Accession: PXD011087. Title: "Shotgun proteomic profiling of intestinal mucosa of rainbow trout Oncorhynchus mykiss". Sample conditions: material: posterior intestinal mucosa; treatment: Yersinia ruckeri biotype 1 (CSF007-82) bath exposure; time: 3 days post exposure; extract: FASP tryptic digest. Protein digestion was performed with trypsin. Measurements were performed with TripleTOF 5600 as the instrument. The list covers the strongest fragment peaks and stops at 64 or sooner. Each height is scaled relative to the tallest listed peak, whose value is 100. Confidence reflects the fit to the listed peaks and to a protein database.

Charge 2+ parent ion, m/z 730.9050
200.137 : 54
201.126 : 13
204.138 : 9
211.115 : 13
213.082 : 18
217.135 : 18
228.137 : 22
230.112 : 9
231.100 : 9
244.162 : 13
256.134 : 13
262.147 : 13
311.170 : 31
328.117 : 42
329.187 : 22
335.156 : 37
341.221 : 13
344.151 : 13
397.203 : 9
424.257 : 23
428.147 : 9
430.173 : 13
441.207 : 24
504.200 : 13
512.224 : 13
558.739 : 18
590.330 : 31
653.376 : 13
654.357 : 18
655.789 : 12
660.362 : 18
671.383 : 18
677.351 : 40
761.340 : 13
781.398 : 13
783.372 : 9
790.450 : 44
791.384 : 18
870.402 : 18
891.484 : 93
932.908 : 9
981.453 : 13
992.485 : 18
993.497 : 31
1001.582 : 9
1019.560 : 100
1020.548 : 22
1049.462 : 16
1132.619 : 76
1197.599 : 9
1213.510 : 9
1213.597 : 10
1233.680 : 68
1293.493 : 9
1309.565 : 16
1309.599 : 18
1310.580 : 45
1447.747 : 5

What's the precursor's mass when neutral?
The value is 1459.795 Da, the product of (m/z − 1.00728) and 2.

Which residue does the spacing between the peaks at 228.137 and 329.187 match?
Here the gap is 101.050, a match for threonine (T) with its residue mass of 101.048.

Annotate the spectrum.
590.330 y6; 677.351 y7; 790.450 y8; 891.484 y9; 1019.560 y10; 1132.619 y11; 1233.680 y12; 228.137 b2; 329.187 b3; 671.383 b6; 311.170 b3-H2O; 424.257 b4-H2O; 653.376 b6-H2O; 654.357 b6-NH3; 200.137 a2; 201.126 int IS

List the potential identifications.
NITIQTISGTGSLR
P(correct): 0.99

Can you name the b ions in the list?
b2, b3 and b6.

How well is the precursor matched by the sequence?
Using the theoretical m/z of 730.9070, one obtains an error of -2.7 ppm.

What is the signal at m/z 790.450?
Ion: y8. m/z: 790.450. Corresponds to the last 8 residues (ISGTGSLR), charge 1+.